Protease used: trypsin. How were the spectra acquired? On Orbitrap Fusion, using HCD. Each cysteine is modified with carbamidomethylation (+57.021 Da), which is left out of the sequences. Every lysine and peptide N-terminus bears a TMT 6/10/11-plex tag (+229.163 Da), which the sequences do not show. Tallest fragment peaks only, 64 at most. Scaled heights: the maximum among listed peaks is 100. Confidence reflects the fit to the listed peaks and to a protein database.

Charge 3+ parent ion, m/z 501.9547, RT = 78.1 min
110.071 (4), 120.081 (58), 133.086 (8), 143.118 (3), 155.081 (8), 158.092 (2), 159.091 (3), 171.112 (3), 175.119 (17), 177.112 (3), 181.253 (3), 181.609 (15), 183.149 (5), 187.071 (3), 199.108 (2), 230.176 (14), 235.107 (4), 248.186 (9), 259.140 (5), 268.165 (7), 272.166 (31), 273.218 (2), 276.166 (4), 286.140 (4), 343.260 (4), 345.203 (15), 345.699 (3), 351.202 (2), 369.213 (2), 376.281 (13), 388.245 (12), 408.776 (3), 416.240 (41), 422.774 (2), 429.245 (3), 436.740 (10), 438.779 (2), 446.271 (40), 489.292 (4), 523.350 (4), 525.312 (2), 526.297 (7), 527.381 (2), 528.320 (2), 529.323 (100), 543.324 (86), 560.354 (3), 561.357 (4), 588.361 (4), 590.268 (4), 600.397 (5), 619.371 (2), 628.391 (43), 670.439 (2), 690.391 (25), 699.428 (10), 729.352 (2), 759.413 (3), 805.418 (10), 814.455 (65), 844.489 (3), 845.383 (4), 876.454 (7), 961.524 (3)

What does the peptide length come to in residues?
The peptide has 12 residues.

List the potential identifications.
DALVADFPGLTR
Match confidence: 99%

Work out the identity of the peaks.
529.323 b3, 543.324 y5, 814.455 b6, 120.081 imm(F), 628.391 b4, 446.271 y4, 272.166 y5^2+, 690.391 y6, 175.119 y1, 805.418 y7, 699.428 b5, 155.081 PG internal, 876.454 y8, 526.297 y5-NH3, 268.165 PGL internal, 259.140 y2-NH3, 276.166 y2, 286.140 VAD internal, 187.071 AD internal, 143.118 VA-CO internal, 429.245 y4-NH3, 345.699 y6^2+, 171.112 VA internal, 961.524 b7, 158.092 y1-NH3, 525.312 y5-H2O, 369.213 PGLT internal

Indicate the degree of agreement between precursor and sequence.
The error is +8.4 ppm relative to the theoretical m/z of 501.9505.